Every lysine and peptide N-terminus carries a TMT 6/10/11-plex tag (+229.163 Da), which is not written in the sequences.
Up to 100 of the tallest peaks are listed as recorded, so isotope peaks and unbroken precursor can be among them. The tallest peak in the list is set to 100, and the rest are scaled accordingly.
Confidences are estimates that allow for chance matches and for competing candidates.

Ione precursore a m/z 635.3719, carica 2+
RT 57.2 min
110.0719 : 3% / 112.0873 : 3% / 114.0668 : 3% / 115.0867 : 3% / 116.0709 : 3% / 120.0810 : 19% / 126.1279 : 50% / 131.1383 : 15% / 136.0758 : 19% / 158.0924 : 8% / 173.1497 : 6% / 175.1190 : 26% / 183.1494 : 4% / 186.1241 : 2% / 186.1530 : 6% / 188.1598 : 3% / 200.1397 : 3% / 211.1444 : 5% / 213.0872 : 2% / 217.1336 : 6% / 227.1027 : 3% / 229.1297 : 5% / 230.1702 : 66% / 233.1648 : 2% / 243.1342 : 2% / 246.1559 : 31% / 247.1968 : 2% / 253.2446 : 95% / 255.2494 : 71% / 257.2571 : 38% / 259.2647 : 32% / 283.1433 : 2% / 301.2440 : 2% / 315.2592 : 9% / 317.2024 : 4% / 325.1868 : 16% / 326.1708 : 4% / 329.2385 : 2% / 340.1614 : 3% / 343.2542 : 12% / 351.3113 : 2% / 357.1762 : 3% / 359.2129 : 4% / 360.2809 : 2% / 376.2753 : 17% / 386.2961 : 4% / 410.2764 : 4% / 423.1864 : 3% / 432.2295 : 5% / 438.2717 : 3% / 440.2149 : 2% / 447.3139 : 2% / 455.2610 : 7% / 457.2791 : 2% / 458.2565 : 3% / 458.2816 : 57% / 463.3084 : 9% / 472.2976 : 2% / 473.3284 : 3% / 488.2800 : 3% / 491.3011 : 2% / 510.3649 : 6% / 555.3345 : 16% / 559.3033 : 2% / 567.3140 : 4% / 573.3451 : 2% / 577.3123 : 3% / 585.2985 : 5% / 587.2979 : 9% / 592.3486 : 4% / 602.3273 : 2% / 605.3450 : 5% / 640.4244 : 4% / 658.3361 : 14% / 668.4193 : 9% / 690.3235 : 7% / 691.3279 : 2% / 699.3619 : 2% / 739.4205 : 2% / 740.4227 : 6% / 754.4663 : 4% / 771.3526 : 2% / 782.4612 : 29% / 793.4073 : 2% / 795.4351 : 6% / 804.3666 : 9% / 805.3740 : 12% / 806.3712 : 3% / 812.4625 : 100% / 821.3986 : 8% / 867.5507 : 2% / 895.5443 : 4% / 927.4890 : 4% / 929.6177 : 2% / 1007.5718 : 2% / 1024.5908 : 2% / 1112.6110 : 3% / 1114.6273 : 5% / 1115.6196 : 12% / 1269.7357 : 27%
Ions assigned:
- 812.4625: y7+
- 230.1702: whole tag
- 458.2816: b2+
- 126.1279: tag reporter
- 246.1559: y2+
- 782.4612: b5+
- 1269.7357: prec+
- 175.1190: y1+
- 325.1868: internal PLN
- 555.3345: b3+
- 131.1383: tag reporter
- 343.2542: b1+
- 315.2592: a1+
- 668.4193: b4+
- 158.0924: y1-NH3+
- 795.4351: y7-NH3+
- 229.1297: y2-NH3+
- 585.2985: y5-NH3+
- 895.5443: b6+
- 640.4244: a4+
- 326.1708: internal DPL
- 567.3140: internal PLNLE
- 927.4890: y8+
- 754.4663: a5+
- 438.2717: internal PLNL
- 112.0873: R-NH3 immonium
- 488.2800: y4+
- 357.1762: internal NLE
- 440.2149: internal DPLN
- 867.5507: a6+
- 602.3273: y5+
- 1024.5908: b7+
Sequence: LDPLNLEAR
ID confidence: very strong
PTMs: only the fixed ones
Explained intensity: 49%
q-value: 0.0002
Protein's organism: Pisum sativum
Observed mass: 1268.729 Da
Residues whose order the peaks leave open: none

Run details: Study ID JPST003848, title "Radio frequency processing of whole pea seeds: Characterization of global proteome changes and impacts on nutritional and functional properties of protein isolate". The material is from Lathyrus oleraceus subsp. oleraceus. Proteins were digested with trypsin. The experiment used Q Exactive as its mass spectrometer.